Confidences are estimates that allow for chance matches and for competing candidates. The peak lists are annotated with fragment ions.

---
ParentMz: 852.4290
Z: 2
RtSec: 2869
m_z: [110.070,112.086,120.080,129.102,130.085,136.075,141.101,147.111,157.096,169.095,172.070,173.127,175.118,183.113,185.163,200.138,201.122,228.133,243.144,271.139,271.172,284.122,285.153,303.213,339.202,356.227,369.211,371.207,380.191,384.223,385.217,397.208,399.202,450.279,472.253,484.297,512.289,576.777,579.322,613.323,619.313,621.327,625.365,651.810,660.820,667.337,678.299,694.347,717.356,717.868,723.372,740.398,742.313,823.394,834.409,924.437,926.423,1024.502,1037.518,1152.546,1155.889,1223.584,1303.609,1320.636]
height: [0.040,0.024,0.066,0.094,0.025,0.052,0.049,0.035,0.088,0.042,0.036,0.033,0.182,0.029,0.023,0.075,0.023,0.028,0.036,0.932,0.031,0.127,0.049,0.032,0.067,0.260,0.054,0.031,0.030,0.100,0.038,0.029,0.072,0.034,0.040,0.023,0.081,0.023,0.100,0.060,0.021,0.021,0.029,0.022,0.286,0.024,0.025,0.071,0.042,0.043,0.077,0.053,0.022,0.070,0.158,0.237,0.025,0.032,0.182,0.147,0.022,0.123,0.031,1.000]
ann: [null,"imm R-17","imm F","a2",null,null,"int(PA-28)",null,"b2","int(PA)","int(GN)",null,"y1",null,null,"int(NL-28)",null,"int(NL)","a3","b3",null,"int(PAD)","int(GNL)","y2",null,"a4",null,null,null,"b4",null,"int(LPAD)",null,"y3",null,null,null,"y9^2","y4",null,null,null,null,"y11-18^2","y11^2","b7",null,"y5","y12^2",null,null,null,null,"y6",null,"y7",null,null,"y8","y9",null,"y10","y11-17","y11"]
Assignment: VGNLPADITEDEFKR
Estimated probability: 99%
Alternative assignments: -
Formula: C74H118N20O26 | Calculated monoisotopic mass: 1702.8526 Da | Backbone bonds with an ion: 13 of 14 | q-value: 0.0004 | Protein match: Splicing factor, proline- and glutamine-rich (SFPQ, P23246) | Cleavage: one end was not made by the enzyme | Residues whose order the peaks leave open: V1-G2

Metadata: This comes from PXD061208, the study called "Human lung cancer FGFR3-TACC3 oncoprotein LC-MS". Source organism: Homo sapiens. Experimental condition: strain: A549; material: cell lysate immunoprecipitate; extract: anti-FLAG immunoprecipitation. The protease here was trypsin. Which instrument and fragmentation? Orbitrap Exploris 480 and HCD.